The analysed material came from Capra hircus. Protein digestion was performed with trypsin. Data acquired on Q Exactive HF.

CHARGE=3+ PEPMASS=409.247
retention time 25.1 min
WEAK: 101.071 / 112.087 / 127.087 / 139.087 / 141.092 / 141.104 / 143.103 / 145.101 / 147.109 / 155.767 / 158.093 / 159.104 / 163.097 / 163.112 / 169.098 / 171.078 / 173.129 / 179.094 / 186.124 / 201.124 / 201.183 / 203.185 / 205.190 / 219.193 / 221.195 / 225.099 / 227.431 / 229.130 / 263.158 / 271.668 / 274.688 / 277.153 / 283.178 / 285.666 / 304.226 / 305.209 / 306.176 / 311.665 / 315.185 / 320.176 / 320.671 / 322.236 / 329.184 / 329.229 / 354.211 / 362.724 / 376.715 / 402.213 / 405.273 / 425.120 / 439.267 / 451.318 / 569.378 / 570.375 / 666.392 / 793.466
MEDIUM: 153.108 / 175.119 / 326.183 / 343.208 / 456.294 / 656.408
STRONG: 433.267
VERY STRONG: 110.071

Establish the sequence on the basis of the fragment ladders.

The neutral mass of the precursor (m/z 409.247, 3+) is 1224.719 Da.

The y ions, taken from the C-terminus, build up from water plus a proton (19.018):
y1 175.119: +156.101 = R
y3 343.208: +168.089 = perhaps A + P (order unknown)
y4 456.294: +113.086 = L/I
y5 569.378: +113.084 = L/I
y6 656.408: +87.030 = S
y7 793.466: +137.058 = H
The last y ion falls 432.26 short of MH+, which corresponds to Q with the terminal +304.21

Reading, N- to C-terminus: (itraq8)-QHSLL<gap 168.089>R (unresolved stretches are given as masses). Read L as L or I.

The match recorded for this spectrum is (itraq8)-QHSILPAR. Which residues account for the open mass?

PA weighs 168.090, for the gap of 168.089.
Its calculated mass is 1224.725 Da, and the precursor gives 1224.719.

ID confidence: 99%
Annotated peaks: 101.071 = imm. Q, 110.071 = imm. H, 112.087 = imm. R-17, 158.093 = y1-17, 169.098 = PA internal, 173.129 = SI-28 internal, 175.119 = y1, 201.124 = SI internal, 225.099 = HS internal, 229.130 = y2-17, 277.153 = b2-17^2, 285.666 = b2^2, 305.209 = intact tag, 320.176 = b3-18^2, 320.671 = b3-17^2, 326.183 = y3-17, 329.184 = b3^2, 343.208 = y3, 376.715 = b4-18^2, 405.273 = a1, 433.267 = b1, 439.267 = y4-17, 456.294 = y4, 569.378 = y5, 656.408 = y6, 793.466 = y7